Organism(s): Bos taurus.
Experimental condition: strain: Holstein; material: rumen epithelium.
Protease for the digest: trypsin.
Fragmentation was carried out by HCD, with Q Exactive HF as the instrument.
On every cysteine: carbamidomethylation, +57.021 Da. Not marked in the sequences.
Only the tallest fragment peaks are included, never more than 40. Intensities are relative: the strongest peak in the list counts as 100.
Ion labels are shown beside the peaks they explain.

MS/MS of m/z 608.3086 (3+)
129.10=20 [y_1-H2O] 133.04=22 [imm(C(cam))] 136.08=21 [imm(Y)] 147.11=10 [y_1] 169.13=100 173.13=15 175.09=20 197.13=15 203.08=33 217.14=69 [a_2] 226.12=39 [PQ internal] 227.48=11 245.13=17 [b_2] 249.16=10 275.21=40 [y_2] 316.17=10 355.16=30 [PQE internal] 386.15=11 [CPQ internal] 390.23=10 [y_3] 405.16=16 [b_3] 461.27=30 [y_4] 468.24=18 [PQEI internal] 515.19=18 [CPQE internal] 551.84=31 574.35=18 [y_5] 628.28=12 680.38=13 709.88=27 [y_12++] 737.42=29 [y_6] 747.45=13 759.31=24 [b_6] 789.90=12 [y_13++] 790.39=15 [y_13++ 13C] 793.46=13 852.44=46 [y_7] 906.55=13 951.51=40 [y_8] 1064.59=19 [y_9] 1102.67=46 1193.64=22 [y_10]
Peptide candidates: {"LMCPQEIVDYIADKK": "almost certain"}
Elemental formula: C80H131N19O25S2
Calculated mass: 1821.9005 Da
Precursor mass error: +1.9 ppm
Protein match: Acyl carrier protein, mitochondrial (NDUFAB1, P52505)
Residues: 138-152
Apparently also in the isolation window: MALYGSVPVLLAHSPLR (3+, m/z 608.68): b_2 203.08, b_3 316.17, y_6 680.38, y_8 906.55, y_10 1102.67